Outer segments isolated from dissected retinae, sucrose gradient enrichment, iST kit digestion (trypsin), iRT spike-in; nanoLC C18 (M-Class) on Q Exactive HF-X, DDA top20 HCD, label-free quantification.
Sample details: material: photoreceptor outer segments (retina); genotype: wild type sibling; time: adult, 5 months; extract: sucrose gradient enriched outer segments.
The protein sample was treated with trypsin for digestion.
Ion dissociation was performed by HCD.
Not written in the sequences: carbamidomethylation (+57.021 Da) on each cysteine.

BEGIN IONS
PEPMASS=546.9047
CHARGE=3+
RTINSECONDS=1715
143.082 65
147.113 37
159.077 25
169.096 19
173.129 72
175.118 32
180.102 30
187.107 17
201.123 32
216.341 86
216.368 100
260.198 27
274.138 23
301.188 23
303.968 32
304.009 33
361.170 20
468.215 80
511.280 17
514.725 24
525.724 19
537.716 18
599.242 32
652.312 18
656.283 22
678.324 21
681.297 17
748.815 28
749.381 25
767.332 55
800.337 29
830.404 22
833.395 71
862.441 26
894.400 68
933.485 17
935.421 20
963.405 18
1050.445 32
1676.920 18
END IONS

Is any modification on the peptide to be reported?
Yes, specifically oxidation on M6.

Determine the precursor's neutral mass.
1637.692 Da, obtained as 3 × (m/z − 1.00728).

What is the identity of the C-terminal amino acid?
That is arginine (R).

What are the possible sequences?
AAADLM(ox)SYCEQHAR
P(correct): 99%

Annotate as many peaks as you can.
143.08 b_2
175.12 y_1
511.28 y_4
525.72 y_8^2
599.24 y_9^2
748.82 y_12^2
800.34 y_6
963.41 y_7
1050.45 y_8

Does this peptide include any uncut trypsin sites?
None were missed.

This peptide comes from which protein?
Guanine nucleotide-binding protein subunit gamma (gng7, Q6DGZ5), residues 31 to 44.

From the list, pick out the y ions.
y1, y4, y6, y7, y8, y9 and y12.

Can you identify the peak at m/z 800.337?
The peak at m/z 800.337 is assigned to y_6, which represents the last 6 residues (CEQHAR), charge 1+.